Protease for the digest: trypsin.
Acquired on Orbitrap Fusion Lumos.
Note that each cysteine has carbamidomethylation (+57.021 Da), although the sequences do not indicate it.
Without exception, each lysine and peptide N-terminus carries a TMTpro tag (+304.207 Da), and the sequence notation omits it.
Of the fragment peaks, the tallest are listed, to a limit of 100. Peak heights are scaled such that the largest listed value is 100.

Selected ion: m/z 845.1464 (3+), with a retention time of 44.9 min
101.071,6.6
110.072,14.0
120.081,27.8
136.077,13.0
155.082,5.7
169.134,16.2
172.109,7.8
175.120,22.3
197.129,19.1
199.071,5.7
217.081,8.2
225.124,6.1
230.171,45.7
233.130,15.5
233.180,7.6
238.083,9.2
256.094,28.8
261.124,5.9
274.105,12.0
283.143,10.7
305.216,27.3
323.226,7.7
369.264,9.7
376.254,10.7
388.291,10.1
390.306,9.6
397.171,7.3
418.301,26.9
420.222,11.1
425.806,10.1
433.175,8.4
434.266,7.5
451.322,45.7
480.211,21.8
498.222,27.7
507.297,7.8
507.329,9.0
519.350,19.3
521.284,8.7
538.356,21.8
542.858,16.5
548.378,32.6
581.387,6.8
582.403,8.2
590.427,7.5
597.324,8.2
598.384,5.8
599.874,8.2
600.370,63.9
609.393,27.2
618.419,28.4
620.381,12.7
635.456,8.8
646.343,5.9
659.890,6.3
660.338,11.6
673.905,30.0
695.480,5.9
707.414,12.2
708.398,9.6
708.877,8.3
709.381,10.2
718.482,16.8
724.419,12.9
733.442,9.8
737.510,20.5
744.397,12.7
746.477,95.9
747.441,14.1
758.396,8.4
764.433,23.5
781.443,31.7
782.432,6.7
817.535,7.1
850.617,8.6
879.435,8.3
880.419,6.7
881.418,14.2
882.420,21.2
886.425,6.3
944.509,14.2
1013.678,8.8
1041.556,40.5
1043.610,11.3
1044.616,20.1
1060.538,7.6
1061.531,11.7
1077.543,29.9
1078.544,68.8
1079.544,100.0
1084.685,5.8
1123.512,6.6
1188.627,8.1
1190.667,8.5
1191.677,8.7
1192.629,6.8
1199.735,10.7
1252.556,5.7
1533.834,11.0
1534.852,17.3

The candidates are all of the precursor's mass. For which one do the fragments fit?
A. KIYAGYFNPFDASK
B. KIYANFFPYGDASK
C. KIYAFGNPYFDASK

B, peptide KIYANFFPYGDASK.

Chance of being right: 90%
Ions assigned:
* 120.081 = immonium F
* 136.077 = immonium Y
* 256.094 = int(DAS-H2O)
* 274.105 = int(DAS)
* 305.216 = tag ion
* 369.264 = b1++
* 425.806 = b2++
* 433.175 = int(PYGD)
* 451.322 = y1
* 521.284 = y7++
* 538.356 = y2
* 542.858 = b4++
* 599.874 = b5++
* 609.393 = y3
* 724.419 = y4
* 781.443 = y5
* 944.509 = y6
* 1013.678 = b3
* 1041.556 = y7
* 1188.627 = y8